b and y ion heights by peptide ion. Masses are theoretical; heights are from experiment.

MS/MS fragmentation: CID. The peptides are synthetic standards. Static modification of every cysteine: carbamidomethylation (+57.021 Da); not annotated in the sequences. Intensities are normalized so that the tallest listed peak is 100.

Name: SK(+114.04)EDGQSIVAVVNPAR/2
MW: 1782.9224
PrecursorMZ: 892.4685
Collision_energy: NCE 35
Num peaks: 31
330.177 9 b2
343.209 29 y3
457.252 71 y4
459.220 11 b3
556.320 88 y5
574.247 18 b4
614.812 1 b11++
631.268 4 b5
655.389 68 y6
664.346 2 b12++
726.426 100 y7
727.884 21 y14++
759.327 28 b6
769.894 1 b14++
805.413 1 b15++
825.494 90 y8
846.359 12 b7
848.952 7 y15++
938.578 20 y9
959.443 38 b8
1025.610 53 y10
1058.511 53 b9
1129.548 38 b10
1153.669 9 y11
1210.690 47 y12
1228.617 58 b11
1325.717 27 y13
1327.685 61 b12
1441.728 29 b13
1454.760 34 y14
1609.818 5 b15

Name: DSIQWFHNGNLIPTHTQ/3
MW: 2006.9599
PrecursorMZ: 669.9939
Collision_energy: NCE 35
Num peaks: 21
292.145 6 y5++
348.687 2 y6++
444.209 1 b4
583.283 100 y5
600.265 13 b10++
616.313 4 y11++
630.288 3 b5
656.807 52 b11++
689.847 3 y12++
696.367 27 y6
713.349 67 b12++
782.886 7 y13++
809.452 4 y7
812.399 4 b14++
846.916 9 y14++
880.929 1 b15++
903.458 2 y15++
946.974 1 y16++
1199.523 2 b10
1312.607 4 b11
1425.691 1 b12

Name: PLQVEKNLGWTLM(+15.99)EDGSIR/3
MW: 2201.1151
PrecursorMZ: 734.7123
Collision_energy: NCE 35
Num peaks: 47
211.144 2 b2
288.203 3 y2
339.203 17 b3
348.208 1 b6++
375.235 4 y3
405.229 4 b7++
412.184 12 y7++
432.257 25 y4
438.271 12 b4
461.771 2 b8++
468.726 27 y8++
490.282 3 b9++
519.250 15 y9++
547.283 26 y5
567.314 24 b5
583.322 18 b10++
612.290 13 y10++
633.846 34 b11++
640.801 12 y11++
676.326 52 y6
690.388 32 b12++
695.409 8 b6
697.343 4 y12++
754.364 6 y13++
763.905 17 b13++
809.452 8 b7
818.412 7 y14++
823.361 100 y7
828.427 11 b14++
882.933 26 y15++
885.940 60 b15++
914.451 4 b16++
922.536 15 b8
932.467 29 y16++
936.445 42 y8
957.967 1 b17++
979.557 23 b9
996.496 76 y17++
1014.509 7 b18++
1037.493 42 y9
1053.038 13 y18++
1165.636 27 b10
1223.573 5 y10
1266.684 9 b11
1280.594 5 y11
1379.768 3 b12
1507.721 1 y13

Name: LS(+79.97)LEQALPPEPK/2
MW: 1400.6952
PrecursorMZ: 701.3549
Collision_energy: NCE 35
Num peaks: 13
244.166 3 y2
470.261 1 y4
523.216 1 b4
567.314 100 y5
644.813 1 y11++
651.275 2 b5
680.398 7 y6
722.312 1 b6
751.435 4 y7
835.396 9 b7
879.493 3 y8
1008.536 1 y9
1158.544 3 b10